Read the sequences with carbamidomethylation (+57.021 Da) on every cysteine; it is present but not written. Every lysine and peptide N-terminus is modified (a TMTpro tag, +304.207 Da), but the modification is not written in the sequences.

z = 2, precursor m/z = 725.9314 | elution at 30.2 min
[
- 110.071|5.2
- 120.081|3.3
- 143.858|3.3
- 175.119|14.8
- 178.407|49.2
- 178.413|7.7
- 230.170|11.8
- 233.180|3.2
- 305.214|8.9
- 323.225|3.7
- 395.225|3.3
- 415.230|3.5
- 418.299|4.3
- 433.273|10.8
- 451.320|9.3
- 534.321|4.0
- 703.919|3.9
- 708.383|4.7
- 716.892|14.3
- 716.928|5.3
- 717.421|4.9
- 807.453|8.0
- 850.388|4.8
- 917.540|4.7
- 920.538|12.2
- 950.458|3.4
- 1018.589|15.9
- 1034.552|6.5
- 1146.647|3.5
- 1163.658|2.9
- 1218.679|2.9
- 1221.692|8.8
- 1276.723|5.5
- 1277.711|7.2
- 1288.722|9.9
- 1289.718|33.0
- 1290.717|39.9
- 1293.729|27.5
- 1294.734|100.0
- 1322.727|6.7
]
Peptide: QTSSVLVSGLR
ID confidence: 99%
Mods: only the fixed ones
Calculated monoisotopic mass: 1449.8476 Da
Error: +0.5 ppm
Specificity: one end was not made by the enzyme
Peak assignments:
175.119 → y1
305.214 → tag ion
415.230 → y4-NH3
433.273 → b1
534.321 → b2
708.383 → b4
716.928 → parent-H2O 2+
717.421 → parent-NH3 2+
807.453 → b5
917.540 → y9
920.538 → b6
1018.589 → y10
1163.658 → b9

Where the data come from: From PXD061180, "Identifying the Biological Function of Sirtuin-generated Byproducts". The sample analysed here came from Homo sapiens. Sample conditions: strain: HCT116; material: cell lysate; extract: soluble fraction after 48-58 °C heat gradient; multiplexed treatments: water control, O-acetyl-ADP-ribose, ADP-ribose, nicotinamide, NAD, AMP (1 mM each). The sample was digested using trypsin. Setup: Orbitrap Fusion Lumos, HCD.